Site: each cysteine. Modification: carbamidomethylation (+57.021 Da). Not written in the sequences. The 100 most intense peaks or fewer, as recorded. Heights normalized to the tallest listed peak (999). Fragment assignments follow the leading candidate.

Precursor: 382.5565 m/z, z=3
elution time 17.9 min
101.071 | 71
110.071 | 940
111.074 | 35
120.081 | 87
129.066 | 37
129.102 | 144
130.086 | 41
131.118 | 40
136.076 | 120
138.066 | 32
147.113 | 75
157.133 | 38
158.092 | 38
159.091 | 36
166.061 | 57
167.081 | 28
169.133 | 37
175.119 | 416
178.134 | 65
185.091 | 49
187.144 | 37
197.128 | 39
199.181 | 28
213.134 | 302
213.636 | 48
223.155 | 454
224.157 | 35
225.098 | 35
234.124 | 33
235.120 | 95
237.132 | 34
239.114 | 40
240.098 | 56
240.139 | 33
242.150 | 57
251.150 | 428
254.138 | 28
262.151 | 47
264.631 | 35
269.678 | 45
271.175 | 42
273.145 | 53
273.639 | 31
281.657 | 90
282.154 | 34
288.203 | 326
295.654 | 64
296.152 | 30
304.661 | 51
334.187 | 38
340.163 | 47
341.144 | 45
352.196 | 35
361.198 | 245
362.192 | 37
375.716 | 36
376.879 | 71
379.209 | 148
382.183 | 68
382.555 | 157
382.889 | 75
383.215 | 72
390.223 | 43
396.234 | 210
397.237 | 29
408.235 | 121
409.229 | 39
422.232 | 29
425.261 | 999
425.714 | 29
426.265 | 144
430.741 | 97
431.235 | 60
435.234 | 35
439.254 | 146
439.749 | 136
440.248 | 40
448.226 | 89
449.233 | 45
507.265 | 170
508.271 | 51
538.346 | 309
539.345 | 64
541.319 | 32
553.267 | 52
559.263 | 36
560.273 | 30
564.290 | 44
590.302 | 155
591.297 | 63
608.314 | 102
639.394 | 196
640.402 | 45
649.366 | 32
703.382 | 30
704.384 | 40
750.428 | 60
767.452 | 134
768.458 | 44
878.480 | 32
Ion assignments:
y1+	175.119
y2+	288.203
y3+	425.261
y3++	213.134
y4+	538.346
y4++	269.678
y5+	639.394
y6+	767.452
b2+	242.150
b3+	379.209
b4+	507.265
b4++	254.138
b5+	608.314
b5++	304.661
y1-NH3+	158.092
y2-NH3+	271.175
y3-NH3+	408.235
y6-NH3+	750.428
y6-NH3++	375.716
b5-H2O+	590.302
b5-H2O++	295.654
b6-H2O+	703.382
b6-H2O++	352.196
p-NH3+++	376.879
p+++	382.555
int. IH-CO	223.155
int. IH	251.150
immonium Q	101.071
immonium H	110.071
immonium H M+1	111.074
y3++ M+1	213.636
int. IH-CO M+1	224.157
b5-H2O++ M+1	296.152
p+++ M+1	382.889
y3+ M+1	426.265
b4+ M+1	508.271
y4+ M+1	539.345
b5-H2O+ M+1	591.297
y5+ M+1	640.402
y6+ M+1	768.458
First choice: IQHQTIHIR [99%]
Modifications: none; Backbone bonds with an ion: 7 of 8; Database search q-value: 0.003; Neutral mass: 1144.648 Da

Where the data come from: Sample conditions: run type: standard; material: synthetic tryptic peptide pool. Note that the data were acquired on Orbitrap Fusion ETD with HCD fragmentation. Source: synthetic peptides.